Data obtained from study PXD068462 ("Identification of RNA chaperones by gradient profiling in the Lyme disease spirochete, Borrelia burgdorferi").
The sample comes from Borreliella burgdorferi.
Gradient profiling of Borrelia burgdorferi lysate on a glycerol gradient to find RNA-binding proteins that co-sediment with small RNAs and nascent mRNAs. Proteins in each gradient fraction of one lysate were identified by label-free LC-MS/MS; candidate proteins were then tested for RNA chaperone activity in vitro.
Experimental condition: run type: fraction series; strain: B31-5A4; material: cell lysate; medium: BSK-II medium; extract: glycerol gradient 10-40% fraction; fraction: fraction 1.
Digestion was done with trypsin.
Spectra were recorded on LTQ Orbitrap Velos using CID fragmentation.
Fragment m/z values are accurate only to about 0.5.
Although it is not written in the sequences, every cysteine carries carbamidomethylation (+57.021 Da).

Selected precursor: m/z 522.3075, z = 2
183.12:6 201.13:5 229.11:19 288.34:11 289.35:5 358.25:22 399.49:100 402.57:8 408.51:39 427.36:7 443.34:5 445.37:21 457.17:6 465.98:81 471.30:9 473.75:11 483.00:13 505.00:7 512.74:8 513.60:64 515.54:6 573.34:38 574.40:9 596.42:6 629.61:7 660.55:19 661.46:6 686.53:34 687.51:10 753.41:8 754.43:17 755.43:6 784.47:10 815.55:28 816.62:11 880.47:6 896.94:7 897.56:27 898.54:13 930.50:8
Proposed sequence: LDEIKNALK (prob. 50%) / LDELKNALK (prob. 50%)
Observed mass: 1042.600 Da
Matched peaks under the best match:
183.12 6 n/a
201.13 5 a2
229.11 19 b2
288.34 11 n/a
289.35 5 n/a
358.25 22 b3
399.49 100 y7-H2O++
402.57 8 n/a
408.51 39 y7++
427.36 7 y4-H2O
443.34 5 a4
445.37 21 y4
457.17 6 n/a
465.98 81 y8++
471.30 9 b4
473.75 11 n/a
483.00 13 n/a
505.00 7 n/a
512.74 8 n/a
513.60 64 prec-H2O++
515.54 6 n/a
573.34 38 y5
574.40 9 y5 isotope
596.42 6 n/a
629.61 7 n/a
660.55 19 n/a
661.46 6 n/a
686.53 34 y6
687.51 10 y6 isotope
753.41 8 n/a
754.43 17 n/a
755.43 6 n/a
784.47 10 b7
815.55 28 y7
816.62 11 y7 isotope
880.47 6 b8-NH3
896.94 7 n/a
897.56 27 b8
898.54 13 b8 isotope
930.50 8 y8